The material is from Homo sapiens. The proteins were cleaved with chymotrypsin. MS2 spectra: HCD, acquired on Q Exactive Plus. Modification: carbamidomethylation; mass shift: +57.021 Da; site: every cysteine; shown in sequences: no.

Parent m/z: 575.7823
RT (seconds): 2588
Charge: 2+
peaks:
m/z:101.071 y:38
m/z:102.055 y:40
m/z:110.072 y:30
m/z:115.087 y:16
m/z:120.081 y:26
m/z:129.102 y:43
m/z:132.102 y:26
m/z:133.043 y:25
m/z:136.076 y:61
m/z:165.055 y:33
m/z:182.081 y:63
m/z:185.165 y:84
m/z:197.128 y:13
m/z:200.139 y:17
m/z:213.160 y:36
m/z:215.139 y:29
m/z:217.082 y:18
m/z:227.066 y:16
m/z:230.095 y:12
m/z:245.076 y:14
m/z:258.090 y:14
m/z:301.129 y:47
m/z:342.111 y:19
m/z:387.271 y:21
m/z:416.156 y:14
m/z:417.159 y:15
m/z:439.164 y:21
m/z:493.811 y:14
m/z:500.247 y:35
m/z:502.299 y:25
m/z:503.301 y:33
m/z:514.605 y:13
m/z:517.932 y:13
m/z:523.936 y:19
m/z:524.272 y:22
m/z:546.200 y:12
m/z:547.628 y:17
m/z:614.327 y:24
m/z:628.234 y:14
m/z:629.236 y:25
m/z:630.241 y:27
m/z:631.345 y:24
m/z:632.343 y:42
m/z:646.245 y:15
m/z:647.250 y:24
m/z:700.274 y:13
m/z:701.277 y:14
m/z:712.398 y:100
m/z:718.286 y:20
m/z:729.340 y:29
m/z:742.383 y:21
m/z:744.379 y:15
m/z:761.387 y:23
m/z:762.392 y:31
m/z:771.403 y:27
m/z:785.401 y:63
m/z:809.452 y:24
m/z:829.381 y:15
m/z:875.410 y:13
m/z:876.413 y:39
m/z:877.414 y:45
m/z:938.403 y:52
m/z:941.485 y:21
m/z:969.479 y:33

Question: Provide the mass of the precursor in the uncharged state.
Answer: Applying (m/z − 1.00728) × 2 yields 1149.550 Da.

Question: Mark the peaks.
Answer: 102.055 -> imm. E | 133.043 -> imm. C(cam) | 136.076 -> imm. Y | 182.081 -> y1 | 185.165 -> a2 | 213.160 -> b2 | 342.111 -> y2 | 439.164 -> y3 | 500.247 -> int(VRED) | 712.398 -> b6 | 809.452 -> b7 | 938.403 -> y7 | 941.485 -> a8 | 969.479 -> b8

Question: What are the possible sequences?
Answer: VIVREDPCY
P(correct): 0.99